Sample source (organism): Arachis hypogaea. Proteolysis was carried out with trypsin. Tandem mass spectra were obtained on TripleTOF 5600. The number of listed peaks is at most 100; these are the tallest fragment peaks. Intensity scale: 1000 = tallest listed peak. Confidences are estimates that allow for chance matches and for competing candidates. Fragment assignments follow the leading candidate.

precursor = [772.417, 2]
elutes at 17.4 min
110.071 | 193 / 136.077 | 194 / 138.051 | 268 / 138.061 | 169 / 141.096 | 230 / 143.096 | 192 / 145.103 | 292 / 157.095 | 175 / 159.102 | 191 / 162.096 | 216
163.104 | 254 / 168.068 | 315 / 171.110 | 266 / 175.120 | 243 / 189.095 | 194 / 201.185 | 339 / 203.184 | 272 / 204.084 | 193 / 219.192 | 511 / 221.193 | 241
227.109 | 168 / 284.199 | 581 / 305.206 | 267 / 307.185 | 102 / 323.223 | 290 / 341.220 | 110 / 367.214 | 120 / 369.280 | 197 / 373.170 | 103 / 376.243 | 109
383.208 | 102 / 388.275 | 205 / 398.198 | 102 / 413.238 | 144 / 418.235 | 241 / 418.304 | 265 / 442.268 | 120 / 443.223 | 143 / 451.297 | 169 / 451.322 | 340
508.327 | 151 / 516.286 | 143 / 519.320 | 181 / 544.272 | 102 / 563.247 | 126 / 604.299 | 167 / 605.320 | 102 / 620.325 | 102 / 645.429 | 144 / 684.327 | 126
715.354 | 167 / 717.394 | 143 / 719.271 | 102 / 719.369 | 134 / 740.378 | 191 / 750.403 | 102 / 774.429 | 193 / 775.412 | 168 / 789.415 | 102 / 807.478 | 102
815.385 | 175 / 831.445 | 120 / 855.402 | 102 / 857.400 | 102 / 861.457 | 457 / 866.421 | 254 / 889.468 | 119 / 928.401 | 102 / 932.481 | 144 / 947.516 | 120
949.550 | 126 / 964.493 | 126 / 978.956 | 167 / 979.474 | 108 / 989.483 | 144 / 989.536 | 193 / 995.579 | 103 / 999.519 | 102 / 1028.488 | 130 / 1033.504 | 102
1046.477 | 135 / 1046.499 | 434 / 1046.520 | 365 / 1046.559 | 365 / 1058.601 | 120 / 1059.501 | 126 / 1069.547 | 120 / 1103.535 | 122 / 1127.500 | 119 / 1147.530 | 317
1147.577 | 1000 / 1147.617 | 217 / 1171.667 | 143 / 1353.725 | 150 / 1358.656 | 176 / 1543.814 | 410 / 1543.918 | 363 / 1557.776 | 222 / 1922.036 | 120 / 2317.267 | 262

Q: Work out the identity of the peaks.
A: 175.120 y(1) | 418.235 y(4) | 604.299 y(6) | 717.394 y(7) | 861.457 y(9) | 932.481 y(10) | 989.483 y(11) | 1046.520 y(12) | 1147.577 y(13) | 171.110 b(2) | 284.199 b(3)

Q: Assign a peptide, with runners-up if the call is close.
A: VALITGGASGIGEATAR
Certainty: 0.99